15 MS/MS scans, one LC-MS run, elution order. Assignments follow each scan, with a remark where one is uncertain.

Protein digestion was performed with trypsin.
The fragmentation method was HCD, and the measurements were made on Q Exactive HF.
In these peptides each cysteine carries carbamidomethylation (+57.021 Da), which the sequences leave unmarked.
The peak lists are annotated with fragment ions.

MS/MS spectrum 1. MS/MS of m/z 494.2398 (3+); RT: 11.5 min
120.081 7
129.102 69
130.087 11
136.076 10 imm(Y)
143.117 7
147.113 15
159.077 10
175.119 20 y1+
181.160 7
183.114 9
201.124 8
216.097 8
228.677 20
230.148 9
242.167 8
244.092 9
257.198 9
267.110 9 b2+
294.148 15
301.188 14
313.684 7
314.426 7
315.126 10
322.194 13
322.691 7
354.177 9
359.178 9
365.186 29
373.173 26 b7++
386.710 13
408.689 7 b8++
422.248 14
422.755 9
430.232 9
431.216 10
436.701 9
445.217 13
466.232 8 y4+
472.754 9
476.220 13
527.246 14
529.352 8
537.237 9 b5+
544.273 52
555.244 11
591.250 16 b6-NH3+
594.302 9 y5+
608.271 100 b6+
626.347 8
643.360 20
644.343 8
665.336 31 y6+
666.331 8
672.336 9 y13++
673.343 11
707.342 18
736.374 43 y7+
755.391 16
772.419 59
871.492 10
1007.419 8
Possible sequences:
#1 HEQAAAHAAQGYAR (0.98)
Mods: none | Intensity explained: 31% | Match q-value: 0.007 | Neutral mass: 1479.698 Da

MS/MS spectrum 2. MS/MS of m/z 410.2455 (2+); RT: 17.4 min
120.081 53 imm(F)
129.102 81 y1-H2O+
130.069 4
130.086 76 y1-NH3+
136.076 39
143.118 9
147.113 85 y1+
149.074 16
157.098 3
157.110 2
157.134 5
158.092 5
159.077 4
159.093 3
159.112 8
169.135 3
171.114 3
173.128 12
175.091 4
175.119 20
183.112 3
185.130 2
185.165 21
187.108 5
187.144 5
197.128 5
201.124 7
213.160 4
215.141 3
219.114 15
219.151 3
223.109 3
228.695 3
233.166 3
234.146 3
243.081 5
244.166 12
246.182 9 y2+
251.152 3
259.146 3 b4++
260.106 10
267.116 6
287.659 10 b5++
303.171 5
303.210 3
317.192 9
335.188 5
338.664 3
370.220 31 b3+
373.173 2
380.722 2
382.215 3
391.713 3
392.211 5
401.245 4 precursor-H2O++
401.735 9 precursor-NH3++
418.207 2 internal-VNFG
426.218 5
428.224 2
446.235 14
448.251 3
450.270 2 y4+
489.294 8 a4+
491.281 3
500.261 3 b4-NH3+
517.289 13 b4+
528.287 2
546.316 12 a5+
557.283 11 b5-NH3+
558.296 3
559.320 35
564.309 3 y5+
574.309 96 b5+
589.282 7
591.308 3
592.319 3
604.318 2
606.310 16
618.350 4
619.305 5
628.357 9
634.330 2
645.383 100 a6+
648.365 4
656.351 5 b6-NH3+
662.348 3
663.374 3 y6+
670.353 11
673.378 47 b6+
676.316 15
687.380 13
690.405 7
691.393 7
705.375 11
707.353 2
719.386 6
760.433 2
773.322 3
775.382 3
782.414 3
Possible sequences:
#1 RVNFGVK (0.85)
Mods: none | Intensity explained: 57% | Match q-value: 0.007 | Neutral mass: 818.476 Da

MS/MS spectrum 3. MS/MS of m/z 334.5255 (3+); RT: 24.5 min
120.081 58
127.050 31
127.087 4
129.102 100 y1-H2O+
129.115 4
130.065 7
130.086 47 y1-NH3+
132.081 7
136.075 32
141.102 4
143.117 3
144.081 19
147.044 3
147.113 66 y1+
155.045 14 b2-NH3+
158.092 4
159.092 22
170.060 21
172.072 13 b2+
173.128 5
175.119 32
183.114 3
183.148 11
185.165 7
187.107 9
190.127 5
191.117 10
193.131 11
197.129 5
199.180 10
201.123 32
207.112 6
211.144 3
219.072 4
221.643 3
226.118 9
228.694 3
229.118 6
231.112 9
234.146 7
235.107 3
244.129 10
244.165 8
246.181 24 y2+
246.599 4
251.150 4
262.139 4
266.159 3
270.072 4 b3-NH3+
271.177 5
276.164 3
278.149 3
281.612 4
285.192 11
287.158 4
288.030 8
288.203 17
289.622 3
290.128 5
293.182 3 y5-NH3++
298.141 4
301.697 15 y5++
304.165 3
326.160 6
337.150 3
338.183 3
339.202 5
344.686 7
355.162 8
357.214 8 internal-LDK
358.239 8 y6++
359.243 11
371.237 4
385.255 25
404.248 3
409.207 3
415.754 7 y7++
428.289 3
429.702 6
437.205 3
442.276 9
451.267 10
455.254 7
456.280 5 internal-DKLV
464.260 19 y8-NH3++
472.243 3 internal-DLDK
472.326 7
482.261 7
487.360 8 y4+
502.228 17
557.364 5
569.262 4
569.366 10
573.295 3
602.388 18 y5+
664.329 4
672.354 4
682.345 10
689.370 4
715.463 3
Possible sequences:
#1 GNDLDKLVK (0.95)
Mods: none | Intensity explained: 34% | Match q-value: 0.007 | Neutral mass: 1000.555 Da

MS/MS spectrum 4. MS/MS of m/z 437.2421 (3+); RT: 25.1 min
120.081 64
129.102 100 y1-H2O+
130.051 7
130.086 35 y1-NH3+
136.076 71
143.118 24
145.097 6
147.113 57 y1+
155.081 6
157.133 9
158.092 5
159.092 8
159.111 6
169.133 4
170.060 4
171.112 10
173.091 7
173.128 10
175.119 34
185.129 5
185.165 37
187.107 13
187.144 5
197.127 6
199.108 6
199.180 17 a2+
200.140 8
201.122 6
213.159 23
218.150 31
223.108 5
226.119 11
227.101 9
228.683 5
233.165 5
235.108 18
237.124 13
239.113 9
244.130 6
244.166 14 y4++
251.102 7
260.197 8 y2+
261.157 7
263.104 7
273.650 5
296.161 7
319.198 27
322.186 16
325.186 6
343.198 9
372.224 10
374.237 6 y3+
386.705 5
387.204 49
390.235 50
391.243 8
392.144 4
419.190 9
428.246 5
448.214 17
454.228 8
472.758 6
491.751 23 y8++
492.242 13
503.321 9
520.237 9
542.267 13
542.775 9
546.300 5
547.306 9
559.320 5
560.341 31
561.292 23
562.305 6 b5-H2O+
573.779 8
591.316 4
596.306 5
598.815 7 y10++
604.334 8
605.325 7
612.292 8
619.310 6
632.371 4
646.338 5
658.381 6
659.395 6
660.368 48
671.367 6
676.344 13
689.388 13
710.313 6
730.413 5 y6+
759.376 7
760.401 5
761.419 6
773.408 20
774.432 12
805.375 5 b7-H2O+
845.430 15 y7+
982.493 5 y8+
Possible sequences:
#1 IITHDDQLNLK (0.98)
Mods: none | Intensity explained: 22% | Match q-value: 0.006 | Neutral mass: 1308.704 Da

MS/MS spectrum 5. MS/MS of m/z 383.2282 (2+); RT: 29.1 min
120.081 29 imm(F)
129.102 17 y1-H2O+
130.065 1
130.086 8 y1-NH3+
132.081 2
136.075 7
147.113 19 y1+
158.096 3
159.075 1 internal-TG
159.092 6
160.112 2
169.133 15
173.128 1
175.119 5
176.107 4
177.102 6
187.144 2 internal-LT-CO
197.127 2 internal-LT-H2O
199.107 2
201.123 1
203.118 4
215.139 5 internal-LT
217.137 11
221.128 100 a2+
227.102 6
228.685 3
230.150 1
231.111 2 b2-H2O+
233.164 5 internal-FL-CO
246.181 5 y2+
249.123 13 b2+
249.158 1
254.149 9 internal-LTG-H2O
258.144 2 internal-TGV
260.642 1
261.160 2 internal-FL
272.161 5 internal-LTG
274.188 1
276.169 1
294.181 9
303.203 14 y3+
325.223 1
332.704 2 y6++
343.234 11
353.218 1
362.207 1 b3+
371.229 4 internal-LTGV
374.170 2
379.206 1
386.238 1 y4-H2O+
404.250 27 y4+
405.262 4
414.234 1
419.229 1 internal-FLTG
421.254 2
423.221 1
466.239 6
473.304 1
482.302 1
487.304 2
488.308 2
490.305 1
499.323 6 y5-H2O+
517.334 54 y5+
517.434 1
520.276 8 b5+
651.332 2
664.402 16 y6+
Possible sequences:
#1 TFLTGVK (0.95)
Mods: none | Intensity explained: 73% | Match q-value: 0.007 | Neutral mass: 764.442 Da

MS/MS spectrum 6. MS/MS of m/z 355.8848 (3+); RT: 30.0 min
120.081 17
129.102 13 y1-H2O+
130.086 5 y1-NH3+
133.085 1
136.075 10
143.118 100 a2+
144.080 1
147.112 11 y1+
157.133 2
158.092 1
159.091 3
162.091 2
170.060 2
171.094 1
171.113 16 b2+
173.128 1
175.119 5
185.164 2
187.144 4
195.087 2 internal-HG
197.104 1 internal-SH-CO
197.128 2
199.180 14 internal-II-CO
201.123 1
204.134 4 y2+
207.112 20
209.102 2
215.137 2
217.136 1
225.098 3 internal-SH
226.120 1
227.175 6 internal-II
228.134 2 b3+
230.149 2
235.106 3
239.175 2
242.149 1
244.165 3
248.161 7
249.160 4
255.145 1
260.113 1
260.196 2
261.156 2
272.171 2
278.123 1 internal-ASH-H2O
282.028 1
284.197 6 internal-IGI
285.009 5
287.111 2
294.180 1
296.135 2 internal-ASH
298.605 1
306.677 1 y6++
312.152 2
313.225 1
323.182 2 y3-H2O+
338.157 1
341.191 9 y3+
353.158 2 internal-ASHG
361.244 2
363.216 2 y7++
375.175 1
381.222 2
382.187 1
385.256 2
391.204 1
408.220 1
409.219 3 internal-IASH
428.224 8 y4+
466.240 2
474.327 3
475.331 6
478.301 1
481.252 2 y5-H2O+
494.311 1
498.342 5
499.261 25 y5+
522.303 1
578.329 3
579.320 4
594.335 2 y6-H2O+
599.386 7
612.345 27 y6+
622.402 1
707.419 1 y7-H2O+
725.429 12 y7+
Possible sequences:
#1 GIGIIIASHGK (0.99)
Mods: none | Intensity explained: 62% | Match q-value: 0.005 | Neutral mass: 1064.633 Da

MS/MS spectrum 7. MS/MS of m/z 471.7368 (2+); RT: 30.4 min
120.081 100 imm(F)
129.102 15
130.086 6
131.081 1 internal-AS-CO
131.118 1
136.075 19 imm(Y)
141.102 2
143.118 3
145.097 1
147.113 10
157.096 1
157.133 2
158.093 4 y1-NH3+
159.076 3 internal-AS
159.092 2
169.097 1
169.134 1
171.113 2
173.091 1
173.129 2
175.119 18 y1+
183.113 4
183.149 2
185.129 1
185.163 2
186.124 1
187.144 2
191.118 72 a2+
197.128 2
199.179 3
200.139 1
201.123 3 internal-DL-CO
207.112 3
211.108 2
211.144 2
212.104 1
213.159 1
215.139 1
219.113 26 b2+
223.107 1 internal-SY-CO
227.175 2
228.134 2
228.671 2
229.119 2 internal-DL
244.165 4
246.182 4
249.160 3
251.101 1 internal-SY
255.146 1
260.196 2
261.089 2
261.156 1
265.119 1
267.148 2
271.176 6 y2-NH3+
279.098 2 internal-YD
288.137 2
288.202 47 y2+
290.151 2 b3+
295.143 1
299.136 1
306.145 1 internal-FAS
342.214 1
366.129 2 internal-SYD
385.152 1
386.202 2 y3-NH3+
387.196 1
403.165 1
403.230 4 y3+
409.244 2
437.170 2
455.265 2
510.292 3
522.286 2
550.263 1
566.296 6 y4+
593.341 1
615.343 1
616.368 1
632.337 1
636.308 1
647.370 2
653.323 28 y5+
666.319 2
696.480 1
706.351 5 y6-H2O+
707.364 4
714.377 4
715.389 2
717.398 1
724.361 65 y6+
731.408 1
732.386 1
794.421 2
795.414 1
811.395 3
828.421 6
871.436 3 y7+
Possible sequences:
#1 AFASYDLR (0.98)
Mods: none | Intensity explained: 73% | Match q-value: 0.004 | Neutral mass: 941.459 Da

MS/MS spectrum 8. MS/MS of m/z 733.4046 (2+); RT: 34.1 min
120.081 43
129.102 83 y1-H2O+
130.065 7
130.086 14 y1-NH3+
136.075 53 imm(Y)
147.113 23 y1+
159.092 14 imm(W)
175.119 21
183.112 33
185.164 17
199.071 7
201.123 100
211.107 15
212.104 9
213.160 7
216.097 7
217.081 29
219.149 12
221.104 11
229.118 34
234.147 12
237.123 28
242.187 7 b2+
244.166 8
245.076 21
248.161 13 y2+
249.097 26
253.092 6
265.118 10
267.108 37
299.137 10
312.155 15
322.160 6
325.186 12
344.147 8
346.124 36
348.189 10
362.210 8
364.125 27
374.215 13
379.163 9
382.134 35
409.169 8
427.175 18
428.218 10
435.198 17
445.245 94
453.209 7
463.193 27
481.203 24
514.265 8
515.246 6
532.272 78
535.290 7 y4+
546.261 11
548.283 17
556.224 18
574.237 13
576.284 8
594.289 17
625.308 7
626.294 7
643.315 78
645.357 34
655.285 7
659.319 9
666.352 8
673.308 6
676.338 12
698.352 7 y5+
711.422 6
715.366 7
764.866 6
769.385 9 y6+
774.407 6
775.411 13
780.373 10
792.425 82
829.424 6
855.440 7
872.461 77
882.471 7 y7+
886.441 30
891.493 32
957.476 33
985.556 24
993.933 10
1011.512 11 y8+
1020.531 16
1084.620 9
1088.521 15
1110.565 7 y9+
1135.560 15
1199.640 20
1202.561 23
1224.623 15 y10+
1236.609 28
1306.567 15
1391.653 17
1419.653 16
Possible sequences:
#1 LKNVEIAYTWTK (0.90)
Mods: none | Intensity explained: 13% | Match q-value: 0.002 | Neutral mass: 1464.795 Da

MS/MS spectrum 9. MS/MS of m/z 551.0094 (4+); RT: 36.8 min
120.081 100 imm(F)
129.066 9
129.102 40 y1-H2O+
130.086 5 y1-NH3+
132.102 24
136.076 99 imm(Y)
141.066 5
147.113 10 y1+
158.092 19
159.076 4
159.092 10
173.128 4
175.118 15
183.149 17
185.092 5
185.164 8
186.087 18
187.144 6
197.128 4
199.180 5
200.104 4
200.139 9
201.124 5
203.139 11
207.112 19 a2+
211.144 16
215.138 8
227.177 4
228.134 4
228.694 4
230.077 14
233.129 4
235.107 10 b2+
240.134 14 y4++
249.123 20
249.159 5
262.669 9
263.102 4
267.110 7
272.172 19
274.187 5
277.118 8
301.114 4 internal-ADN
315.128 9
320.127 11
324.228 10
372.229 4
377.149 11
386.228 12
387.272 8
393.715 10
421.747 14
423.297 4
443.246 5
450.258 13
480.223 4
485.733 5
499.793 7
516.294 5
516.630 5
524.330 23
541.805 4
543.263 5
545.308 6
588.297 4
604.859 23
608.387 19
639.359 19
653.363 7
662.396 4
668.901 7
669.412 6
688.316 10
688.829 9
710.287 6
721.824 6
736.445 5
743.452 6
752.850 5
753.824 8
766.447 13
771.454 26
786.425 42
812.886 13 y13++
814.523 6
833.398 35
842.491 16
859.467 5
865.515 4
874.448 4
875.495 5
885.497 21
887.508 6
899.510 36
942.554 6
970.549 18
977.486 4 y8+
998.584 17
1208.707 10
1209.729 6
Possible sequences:
#1 YADNLPFEHHFDVHFGQK (0.30)
Neutral mass: 2200.008 Da

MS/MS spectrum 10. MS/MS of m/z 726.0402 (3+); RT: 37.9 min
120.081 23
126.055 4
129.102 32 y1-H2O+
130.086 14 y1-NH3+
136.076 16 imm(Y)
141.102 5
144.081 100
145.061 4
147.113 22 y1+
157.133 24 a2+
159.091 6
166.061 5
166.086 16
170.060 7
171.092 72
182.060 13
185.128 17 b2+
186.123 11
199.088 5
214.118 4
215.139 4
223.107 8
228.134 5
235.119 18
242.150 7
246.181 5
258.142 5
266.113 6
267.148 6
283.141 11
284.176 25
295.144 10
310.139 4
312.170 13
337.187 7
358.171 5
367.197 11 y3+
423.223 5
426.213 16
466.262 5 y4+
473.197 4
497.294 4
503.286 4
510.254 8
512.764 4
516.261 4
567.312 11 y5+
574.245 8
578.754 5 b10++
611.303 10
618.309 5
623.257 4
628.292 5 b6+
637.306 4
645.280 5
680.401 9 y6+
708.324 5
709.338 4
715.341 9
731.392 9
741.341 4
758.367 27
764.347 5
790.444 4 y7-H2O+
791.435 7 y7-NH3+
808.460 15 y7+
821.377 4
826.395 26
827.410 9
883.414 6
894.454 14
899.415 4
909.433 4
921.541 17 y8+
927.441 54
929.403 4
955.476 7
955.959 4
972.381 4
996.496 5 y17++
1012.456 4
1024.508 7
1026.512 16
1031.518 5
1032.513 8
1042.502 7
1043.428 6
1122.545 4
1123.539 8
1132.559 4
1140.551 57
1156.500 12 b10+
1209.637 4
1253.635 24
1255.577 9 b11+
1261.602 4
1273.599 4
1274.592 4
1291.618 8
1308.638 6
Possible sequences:
#1 IADNVDHYNNVIQITVGYK (0.99)
Mods: none | Intensity explained: 21% | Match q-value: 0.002 | Neutral mass: 2175.099 Da

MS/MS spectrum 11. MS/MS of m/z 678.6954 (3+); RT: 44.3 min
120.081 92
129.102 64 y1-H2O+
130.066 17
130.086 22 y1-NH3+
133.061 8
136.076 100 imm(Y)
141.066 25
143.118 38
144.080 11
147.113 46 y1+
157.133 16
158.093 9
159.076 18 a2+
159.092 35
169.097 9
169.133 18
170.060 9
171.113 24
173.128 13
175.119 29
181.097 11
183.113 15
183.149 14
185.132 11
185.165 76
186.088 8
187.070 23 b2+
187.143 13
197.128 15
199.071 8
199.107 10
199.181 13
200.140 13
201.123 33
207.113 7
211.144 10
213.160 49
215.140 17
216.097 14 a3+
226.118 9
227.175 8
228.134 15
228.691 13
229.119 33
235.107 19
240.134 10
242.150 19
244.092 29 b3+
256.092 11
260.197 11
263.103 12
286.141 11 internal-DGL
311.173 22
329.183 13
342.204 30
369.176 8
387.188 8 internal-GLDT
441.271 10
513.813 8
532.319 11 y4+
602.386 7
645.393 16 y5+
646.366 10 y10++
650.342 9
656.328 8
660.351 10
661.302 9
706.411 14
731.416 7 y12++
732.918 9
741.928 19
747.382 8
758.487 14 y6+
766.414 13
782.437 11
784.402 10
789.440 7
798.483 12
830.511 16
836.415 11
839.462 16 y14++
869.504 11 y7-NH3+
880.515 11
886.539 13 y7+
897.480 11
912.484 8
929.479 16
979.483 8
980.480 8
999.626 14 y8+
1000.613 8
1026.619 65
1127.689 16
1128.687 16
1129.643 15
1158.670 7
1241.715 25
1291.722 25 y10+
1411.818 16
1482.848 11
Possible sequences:
#1 ADGLDTGLYELQLLEQKK (0.99)
Mods: none | Intensity explained: 26% | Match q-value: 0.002 | Neutral mass: 2033.064 Da

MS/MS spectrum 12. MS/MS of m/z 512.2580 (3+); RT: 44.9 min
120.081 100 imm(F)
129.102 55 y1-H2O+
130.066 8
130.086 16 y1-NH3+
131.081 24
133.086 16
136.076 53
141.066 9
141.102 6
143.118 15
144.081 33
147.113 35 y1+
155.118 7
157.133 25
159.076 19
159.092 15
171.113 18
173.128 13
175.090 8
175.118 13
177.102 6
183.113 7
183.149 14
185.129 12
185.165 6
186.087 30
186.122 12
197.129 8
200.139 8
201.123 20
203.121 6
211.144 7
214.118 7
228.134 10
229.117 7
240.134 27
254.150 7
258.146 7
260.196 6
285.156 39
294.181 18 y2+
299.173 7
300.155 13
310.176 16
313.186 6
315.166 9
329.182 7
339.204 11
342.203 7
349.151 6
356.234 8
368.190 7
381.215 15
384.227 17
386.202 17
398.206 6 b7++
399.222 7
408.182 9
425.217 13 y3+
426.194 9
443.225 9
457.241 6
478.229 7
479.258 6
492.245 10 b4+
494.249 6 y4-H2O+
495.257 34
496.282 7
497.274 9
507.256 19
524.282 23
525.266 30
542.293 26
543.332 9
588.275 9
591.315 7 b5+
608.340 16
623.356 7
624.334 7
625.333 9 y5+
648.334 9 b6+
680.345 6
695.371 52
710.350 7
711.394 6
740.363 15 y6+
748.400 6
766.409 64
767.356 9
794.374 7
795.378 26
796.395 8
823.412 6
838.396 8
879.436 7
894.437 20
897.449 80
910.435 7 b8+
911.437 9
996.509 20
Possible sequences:
#1 KTFDVGFDLSMFK (0.95)
Mods: none | Intensity explained: 19% | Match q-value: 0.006 | Neutral mass: 1533.752 Da

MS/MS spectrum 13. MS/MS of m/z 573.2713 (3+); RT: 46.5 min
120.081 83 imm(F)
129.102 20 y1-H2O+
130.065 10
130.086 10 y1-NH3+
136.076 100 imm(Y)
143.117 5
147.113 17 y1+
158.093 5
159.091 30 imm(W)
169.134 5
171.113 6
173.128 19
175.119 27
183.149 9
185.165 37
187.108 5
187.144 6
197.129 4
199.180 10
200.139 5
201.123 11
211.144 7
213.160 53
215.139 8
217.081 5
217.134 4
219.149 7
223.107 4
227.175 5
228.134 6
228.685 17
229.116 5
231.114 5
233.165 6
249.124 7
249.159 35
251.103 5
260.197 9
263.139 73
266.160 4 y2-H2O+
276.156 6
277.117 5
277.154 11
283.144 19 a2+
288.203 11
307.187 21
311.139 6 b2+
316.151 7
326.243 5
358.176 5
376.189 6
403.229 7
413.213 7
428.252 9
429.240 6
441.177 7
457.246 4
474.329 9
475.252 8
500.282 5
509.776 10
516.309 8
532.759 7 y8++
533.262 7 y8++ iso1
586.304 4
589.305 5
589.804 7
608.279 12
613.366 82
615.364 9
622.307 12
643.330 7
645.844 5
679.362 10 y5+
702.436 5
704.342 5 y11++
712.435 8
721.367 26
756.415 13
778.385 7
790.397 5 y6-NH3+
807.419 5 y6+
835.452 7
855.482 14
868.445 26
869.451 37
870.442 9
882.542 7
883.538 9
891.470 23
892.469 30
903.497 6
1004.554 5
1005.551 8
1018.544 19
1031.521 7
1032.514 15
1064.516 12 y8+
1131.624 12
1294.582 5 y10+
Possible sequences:
#1 FYIDDAWQFFTHK (0.75)
Neutral mass: 1716.792 Da

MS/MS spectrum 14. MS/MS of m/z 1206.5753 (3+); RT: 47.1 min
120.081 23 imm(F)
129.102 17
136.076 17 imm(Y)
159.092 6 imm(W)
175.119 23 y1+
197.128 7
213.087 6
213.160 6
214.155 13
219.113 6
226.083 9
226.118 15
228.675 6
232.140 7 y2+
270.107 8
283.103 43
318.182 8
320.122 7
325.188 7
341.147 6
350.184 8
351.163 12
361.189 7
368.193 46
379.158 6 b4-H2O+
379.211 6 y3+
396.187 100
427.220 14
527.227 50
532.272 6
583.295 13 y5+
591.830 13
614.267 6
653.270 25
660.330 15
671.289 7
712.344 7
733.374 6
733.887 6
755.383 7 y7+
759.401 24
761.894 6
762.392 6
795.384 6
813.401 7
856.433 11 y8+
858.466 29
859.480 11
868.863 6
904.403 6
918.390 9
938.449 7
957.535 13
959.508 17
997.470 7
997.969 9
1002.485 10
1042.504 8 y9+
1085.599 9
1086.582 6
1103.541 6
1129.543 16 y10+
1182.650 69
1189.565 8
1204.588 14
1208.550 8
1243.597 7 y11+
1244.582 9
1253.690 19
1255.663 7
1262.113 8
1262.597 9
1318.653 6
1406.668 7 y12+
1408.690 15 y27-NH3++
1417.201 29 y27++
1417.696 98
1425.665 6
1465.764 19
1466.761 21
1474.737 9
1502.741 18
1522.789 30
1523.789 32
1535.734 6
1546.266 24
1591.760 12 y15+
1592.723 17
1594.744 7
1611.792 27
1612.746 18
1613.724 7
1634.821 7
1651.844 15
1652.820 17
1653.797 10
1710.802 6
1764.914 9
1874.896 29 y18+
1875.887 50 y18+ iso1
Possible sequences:
#1 (-17.03)-QDGIMSGLPTLDTTTTKPSVGGAYNSWTTAGFFGR (0.90)
Mods: cyclisation to pyroglutamate on the N-terminus | Intensity explained: 19% | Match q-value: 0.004 | Neutral mass: 3616.704 Da

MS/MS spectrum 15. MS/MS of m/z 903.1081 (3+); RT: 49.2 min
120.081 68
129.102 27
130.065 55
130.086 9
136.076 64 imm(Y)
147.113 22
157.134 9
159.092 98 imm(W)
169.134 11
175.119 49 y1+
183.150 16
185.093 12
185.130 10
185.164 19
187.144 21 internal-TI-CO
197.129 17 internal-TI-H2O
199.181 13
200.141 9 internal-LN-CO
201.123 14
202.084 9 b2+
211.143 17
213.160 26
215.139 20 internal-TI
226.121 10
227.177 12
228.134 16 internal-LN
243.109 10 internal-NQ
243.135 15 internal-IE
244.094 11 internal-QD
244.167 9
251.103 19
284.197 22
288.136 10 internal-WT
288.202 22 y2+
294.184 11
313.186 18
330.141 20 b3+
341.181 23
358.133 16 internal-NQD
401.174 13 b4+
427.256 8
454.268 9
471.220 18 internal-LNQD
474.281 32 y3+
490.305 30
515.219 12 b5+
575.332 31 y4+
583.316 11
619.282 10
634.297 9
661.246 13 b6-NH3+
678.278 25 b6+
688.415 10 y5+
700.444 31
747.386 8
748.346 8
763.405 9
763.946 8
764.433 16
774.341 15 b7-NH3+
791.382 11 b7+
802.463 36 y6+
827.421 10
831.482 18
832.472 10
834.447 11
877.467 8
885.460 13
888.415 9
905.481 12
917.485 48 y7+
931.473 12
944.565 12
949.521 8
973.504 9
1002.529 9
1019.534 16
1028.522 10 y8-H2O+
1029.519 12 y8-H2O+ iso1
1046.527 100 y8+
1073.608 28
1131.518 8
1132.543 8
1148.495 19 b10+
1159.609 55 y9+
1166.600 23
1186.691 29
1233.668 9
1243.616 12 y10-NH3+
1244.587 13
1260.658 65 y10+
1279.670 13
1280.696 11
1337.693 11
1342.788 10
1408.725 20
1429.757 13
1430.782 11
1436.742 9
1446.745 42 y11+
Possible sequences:
#1 NSQANYLNQDIWTIEDNLTWLR (0.99)
Mods: none | Intensity explained: 50% | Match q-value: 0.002 | Neutral mass: 2706.302 Da